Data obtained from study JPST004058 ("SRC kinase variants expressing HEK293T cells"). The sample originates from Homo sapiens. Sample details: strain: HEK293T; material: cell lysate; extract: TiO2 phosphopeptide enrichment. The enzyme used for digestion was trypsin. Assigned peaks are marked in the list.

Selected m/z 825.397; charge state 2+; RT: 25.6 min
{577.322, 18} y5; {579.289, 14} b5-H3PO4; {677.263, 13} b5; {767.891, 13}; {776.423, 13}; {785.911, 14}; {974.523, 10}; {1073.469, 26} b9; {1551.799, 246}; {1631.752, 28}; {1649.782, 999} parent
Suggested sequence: [Gln->pyro-Glu]-QERLS[Phospho]PEVAPPAHR
P(correct): 60%
Other candidates: something else, 40%
Precursor neutral mass: 1648.779 Da